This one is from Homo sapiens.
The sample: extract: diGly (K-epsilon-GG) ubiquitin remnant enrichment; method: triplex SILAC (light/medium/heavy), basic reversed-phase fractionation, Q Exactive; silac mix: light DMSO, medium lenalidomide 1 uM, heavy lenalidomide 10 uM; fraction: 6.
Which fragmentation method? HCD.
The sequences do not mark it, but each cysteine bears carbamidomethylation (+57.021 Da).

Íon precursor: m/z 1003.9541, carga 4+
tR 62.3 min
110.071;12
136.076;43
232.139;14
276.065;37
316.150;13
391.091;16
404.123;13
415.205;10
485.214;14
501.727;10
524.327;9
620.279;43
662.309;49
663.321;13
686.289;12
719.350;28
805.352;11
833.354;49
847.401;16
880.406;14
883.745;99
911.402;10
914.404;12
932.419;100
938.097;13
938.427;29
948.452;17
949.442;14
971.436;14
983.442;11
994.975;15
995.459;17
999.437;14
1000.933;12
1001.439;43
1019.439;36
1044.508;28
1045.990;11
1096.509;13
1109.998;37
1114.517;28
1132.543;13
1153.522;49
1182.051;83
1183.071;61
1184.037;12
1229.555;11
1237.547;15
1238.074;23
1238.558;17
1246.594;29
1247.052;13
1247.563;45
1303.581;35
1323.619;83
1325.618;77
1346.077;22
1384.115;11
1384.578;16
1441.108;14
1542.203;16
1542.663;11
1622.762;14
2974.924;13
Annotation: 110.071 immonium H, 276.065 internal DC, 316.150 internal SLD, 391.091 internal DCD, 404.123 internal CDQ, 485.214 b4, 501.727 b9-NH3²⁺, 662.309 y11-NH3²⁺, 686.289 b6, 719.350 y12²⁺, 833.354 b7, 914.404 b8-H2O, 932.419 b8, 994.975 y17²⁺, 999.437 parent-H2O⁴⁺, 1001.439 b9-H2O, 1019.439 b9, 1044.508 y18²⁺, 1114.517 b10-H2O, 1132.543 b10, 1182.051 y21²⁺, 1229.555 b11-H2O, 1247.563 b11, 1323.619 y11-NH3
Hits: {"EAFHSNFVSLDCDQGSMVTQHGKPMFTQ(deam)VCVEGRL": "70%", "EAFHSNFVSLDCDQGSMVTQ(deam)HGKPMFTQVCVEGRL": "10%", "EAFHSNFVSLDCDQGSMVTQHGKPMFTQVCVEGR(cit)L": "10%"}
These differ only in where the modification sits.
Precursor neutral mass: 4011.787 Da